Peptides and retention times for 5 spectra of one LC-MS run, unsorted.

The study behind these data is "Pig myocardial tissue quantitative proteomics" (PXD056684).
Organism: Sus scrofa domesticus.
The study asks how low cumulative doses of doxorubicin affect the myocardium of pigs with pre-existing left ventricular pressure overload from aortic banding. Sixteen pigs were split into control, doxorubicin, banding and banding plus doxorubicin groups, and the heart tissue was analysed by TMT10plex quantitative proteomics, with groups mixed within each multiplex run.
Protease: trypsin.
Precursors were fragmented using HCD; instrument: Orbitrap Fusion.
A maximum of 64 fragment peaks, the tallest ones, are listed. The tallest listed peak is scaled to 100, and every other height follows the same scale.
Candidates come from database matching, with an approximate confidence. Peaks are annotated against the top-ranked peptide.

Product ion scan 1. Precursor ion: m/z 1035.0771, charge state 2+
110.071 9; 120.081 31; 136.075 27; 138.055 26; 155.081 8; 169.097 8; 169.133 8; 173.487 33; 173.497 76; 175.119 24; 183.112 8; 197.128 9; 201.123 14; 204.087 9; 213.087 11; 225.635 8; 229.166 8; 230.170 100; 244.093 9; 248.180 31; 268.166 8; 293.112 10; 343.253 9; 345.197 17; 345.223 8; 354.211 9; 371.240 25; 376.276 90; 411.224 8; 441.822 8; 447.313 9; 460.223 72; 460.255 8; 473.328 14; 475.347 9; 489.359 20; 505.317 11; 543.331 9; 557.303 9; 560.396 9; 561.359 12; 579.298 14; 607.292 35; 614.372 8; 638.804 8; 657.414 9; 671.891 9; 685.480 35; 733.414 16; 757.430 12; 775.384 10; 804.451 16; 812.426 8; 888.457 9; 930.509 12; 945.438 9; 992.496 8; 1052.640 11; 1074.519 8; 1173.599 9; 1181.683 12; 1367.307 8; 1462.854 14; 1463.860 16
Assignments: 175.119 y1, 371.240 y3, 557.303 y5, 1052.640 y10, 1181.683 y11, 1462.854 y14, 345.197 b1, 460.223 b2, 607.292 b3, 775.384 b5, 888.457 b6, 1074.519 b8, 1173.599 b9, 354.211 y3-NH3, 579.298 a3, 411.224 internal-PAIE, 120.081 imm. F, 230.170 tag ion, 1463.860 y14 13C
ID: (tmt)-N(deam)DFPAIEGVLLLGEPVR, 0.99
Retention time: 277.5 min

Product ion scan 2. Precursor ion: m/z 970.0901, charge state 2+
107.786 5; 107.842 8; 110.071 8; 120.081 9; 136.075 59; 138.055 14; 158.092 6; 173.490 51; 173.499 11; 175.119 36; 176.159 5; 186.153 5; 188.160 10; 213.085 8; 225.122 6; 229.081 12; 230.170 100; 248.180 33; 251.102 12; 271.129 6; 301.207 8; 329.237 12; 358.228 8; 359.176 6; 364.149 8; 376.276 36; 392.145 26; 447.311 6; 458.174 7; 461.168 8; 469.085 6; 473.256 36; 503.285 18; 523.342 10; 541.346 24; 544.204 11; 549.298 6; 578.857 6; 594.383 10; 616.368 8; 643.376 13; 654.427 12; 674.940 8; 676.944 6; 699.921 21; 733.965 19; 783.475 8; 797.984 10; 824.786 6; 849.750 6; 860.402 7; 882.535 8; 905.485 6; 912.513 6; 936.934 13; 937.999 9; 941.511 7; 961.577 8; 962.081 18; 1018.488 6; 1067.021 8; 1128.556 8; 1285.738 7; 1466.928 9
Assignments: 175.119 y1, 541.346 y5, 654.427 y6, 783.475 y7, 882.535 y8, 676.944 y10²⁺, 1466.928 y11, 733.965 y11²⁺, 301.207 b1, 358.228 b2, 473.256 b3, 578.857 b7²⁺, 1285.738 b8, 643.376 b8²⁺, 699.921 b9²⁺, 797.984 b11²⁺, 158.092 y1-NH3, 961.577 prec-NH3²⁺, 230.170 tag ion, 962.081 prec-NH3²⁺ 13C
ID: (tmt)-AGDNIK(tmt)VEIPVLGR, 0.99
Retention time: 130.4 min

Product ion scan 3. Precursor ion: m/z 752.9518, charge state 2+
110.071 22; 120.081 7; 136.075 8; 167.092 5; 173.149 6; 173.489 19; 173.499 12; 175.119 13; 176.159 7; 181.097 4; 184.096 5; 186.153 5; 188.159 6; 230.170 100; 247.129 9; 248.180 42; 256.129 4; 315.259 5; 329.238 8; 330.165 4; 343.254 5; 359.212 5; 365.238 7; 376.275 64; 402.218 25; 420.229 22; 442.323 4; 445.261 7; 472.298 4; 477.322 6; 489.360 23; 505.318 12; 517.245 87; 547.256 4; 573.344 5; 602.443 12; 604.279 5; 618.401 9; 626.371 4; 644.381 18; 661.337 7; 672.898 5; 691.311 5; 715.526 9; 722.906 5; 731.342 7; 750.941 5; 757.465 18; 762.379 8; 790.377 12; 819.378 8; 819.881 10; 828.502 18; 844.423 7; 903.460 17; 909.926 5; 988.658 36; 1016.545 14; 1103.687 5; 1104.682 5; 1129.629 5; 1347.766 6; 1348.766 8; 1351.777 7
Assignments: 376.275 y1, 489.360 y2, 602.443 y3, 715.526 y4, 988.658 y7, 1103.687 y8, 402.218 b2, 517.245 b3, 604.279 b4, 691.311 b5, 790.377 b6, 903.460 b7, 1016.545 b8, 1129.629 b9, 762.379 a6, 230.170 tag ion, 1104.682 y8 13C
ID: (tmt)-GDN(deam)SSVLIIK(tmt), 0.99
Retention time: 124.6 min

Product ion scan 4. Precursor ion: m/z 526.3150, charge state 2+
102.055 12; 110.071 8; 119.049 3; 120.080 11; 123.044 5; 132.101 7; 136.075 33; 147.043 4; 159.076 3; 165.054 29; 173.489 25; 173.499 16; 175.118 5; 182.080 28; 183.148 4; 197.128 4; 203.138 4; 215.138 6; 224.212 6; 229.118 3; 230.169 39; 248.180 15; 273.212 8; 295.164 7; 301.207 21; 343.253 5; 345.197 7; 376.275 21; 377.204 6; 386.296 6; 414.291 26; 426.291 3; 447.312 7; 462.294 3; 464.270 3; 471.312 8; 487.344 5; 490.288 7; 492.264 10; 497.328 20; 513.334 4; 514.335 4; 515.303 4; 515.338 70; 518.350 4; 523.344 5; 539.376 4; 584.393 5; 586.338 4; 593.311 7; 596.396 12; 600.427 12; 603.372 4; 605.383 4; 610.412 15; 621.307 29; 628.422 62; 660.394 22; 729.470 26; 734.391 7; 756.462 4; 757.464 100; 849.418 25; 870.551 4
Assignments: 182.080 y1, 295.164 y2, 301.207 b1, 414.291 b2, 515.338 b3, 628.422 b4, 757.464 b5, 870.551 b6, 497.328 b3-H2O, 610.412 b4-H2O, 273.212 a1, 386.296 a2, 487.344 a3, 600.427 a4, 729.470 a5, 197.128 internal-LT-H2O, 215.138 internal-LT, 102.055 imm. E, 136.075 imm. Y, 230.169 tag ion
ID: (tmt)-ALTLEIY, 0.99
Retention time: 201.9 min

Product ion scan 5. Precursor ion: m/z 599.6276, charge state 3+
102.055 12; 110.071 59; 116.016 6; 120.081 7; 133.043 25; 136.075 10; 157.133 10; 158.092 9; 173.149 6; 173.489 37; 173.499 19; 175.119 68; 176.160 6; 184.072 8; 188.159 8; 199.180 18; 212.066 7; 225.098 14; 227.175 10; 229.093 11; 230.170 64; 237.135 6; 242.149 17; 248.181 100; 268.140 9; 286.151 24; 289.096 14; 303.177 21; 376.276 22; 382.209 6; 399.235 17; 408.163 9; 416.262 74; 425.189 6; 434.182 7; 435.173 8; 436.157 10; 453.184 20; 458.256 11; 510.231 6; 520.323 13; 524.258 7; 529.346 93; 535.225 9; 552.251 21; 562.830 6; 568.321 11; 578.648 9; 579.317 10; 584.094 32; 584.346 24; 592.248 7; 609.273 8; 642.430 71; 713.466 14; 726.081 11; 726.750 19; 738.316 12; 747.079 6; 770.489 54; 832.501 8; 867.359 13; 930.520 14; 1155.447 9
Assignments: 175.119 y1, 303.177 y2, 416.262 y3, 529.346 y4, 642.430 y5, 713.466 y6, 770.489 y7, 930.520 y8, 229.093 b2, 453.184 b4, 552.251 b5, 609.273 b6, 738.316 b7, 867.359 b8, 434.182 b8²⁺, 1155.447 b11, 158.092 y1-NH3, 286.151 y2-NH3, 399.235 y3-NH3, 212.066 b2-NH3, 435.173 b4-H2O, 436.157 b4-NH3, 535.225 b5-NH3, 592.248 b6-NH3, 425.189 a4, 524.258 a5, 199.180 internal-LL-CO, 225.098 internal-SH, 227.175 internal-LL, 237.135 internal-HV, 242.149 internal-LQ, 289.096 internal-C(cam)GA, 102.055 imm. E, 110.071 imm. H, 133.043 imm. C(cam)
ID: NNSHVGEEC(cam)GALLLQR, 0.99
Retention time: 40.7 min